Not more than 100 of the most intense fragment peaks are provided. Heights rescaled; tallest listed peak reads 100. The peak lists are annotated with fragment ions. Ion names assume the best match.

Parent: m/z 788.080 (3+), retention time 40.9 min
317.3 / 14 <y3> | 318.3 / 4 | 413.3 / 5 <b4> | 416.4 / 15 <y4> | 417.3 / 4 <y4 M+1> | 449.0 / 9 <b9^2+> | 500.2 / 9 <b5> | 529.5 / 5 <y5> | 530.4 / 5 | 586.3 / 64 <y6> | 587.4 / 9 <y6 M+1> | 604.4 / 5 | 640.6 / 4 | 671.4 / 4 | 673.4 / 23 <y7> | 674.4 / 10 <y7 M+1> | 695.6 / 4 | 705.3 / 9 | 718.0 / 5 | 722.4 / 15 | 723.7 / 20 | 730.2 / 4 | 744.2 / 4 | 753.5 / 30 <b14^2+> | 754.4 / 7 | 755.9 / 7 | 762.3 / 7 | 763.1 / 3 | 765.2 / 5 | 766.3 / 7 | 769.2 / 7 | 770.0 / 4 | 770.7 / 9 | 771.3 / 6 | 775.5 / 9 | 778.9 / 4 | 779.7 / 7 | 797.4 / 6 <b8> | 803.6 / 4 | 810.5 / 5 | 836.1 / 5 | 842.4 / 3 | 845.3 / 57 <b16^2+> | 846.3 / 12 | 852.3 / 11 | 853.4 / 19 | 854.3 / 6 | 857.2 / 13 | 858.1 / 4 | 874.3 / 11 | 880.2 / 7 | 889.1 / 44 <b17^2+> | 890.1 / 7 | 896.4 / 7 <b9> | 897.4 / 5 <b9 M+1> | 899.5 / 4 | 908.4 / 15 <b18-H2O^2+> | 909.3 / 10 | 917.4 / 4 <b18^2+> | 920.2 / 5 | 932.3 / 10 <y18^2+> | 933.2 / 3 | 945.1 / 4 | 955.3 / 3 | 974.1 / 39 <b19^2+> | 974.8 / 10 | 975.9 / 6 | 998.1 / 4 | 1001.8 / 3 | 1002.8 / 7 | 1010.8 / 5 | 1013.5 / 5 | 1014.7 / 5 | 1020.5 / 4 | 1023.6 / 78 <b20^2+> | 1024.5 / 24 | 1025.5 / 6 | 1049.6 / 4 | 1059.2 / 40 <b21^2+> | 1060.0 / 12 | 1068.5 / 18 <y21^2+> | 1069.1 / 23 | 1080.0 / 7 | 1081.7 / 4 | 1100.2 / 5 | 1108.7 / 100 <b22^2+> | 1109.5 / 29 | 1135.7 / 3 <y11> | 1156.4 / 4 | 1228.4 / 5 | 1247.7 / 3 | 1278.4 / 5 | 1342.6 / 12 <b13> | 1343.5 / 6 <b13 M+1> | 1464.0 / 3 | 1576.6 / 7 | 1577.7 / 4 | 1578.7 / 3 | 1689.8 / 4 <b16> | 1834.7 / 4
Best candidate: IIDASPAEVEMADYAISGLVAVK (confidence 0.99)
PTMs: none
Elemental formula: C105H172N24O35S
Calculated mass: 2361.2138 Da
Share of listed intensity explained: 56%
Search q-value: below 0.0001
Observed mass: 2361.218 Da

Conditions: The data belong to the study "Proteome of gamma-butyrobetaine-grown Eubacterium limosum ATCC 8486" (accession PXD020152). The specimen is from Eubacterium limosum. Conditions of this sample: strain: ATCC 8486; genome: CP019962.1; material: cells; treatment: gamma-butyrobetaine as growth substrate; dose: 50 mM; medium: defined anaerobic low salt medium. Protease: trypsin. The experiment used Orbitrap Fusion as its mass spectrometer. Fragment masses are of low resolution, good to about 0.5 m/z.